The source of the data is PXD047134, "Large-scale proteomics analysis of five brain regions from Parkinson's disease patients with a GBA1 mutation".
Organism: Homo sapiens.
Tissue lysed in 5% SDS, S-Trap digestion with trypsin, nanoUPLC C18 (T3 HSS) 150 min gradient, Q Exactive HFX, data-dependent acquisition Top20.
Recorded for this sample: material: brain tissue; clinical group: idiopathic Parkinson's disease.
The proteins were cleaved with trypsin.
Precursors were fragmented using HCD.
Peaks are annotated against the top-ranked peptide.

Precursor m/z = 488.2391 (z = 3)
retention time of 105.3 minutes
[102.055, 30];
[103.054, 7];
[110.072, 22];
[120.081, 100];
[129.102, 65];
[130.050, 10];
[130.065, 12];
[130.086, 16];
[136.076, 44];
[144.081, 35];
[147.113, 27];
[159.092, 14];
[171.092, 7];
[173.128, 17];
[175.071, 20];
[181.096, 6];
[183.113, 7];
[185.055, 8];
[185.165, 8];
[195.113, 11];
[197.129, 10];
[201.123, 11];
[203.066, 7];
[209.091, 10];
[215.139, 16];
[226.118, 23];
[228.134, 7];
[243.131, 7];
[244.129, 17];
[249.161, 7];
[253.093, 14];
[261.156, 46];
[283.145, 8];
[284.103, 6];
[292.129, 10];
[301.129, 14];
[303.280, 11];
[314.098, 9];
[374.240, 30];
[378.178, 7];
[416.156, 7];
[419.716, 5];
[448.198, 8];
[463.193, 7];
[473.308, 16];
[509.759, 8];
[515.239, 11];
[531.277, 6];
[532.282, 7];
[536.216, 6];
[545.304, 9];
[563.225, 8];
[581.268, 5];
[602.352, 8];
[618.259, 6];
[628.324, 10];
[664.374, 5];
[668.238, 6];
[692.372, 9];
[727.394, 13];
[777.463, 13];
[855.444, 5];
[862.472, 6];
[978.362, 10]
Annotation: 129.10 (y1-18), 136.08 (Imm-Y), 102.06 (Imm-E), 147.11 (y1), 110.07 (Imm-H), 175.07 (a2), 130.09 (y1-17), 727.39 (y6), 515.24 (y4), 628.32 (y5), 314.10 (b3-18), 509.76 (y8(2+)), 185.06 (b2-18), 378.18 (y3), 203.07 (b2), 419.72 (y7-17(2+)), 855.44 (y7)
Assignment: DSELYQVLHAC(cam)K
Confidence: secure, 99%
PTMs: carbamidomethylation on C11
Elemental formula: C63H99N17O21S
Theoretical neutral mass: 1461.6922 Da
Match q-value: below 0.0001
Organism: Homo sapiens
Precursor neutral mass: 1461.695 Da
Order not shown by the fragments: D1-S2, E3-L4, A10-C11
Likely co-fragmented peptide: FYHDWNDKEIEVLNK/4 at m/z 488.24, with 261.16 (y2), 374.24 (y3), 448.20 (b3), 473.31 (y4), 563.23 (b4), 602.35 (y5)